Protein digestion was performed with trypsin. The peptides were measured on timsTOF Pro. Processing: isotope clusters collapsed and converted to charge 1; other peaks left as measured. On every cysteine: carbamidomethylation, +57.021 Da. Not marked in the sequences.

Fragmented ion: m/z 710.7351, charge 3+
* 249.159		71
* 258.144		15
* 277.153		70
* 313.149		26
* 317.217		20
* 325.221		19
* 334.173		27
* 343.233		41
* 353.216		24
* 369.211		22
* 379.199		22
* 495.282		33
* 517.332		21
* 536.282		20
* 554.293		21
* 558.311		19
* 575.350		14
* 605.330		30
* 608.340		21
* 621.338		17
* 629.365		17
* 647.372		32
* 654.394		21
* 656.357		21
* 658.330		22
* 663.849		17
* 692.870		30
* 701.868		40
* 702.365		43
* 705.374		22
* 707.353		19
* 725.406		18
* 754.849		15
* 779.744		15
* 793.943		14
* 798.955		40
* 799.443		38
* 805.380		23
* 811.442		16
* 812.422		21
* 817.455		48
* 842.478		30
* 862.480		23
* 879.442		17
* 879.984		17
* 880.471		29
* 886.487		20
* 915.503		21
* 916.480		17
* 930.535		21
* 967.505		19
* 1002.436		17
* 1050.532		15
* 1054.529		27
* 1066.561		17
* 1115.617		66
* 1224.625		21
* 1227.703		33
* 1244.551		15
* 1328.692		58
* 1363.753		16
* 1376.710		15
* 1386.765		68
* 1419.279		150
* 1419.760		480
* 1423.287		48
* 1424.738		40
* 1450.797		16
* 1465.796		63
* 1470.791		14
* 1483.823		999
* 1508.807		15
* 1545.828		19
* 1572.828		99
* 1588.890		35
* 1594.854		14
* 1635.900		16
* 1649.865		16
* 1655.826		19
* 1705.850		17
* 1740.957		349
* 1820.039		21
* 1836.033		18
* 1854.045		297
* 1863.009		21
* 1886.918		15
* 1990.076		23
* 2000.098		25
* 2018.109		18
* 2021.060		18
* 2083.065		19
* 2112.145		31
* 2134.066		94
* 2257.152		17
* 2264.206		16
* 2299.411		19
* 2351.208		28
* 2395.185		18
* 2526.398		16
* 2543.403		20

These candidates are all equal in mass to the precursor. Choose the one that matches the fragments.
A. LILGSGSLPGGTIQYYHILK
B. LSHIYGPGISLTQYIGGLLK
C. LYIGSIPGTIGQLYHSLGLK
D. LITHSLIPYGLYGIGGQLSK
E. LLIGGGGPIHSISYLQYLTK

Candidate C. The b and y ion matches total 0 for A, 0 for B, 15 for C, 1 for D and 2 for E.

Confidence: confident, 99%
Interpreted peaks: 249.16 a2; 258.14 int IGS; 277.15 b2; 317.22 y3; 334.17 int YIG; 369.21 int IPGT; 517.33 y5; 554.29 int PGTIGQ; 558.31 y10 2+; 629.37 b6-H2O; 647.37 b6; 654.39 y6; 798.96 y15 2+; 799.44 y7-H2O; 817.46 y7; 842.48 y16 2+; 930.54 y8; 1115.62 y10; 1386.77 y13; 1465.80 y14-H2O; 1483.82 y14; 1740.96 y17; 1836.03 y18-H2O; 1854.05 y18; 2000.10 y19-NH3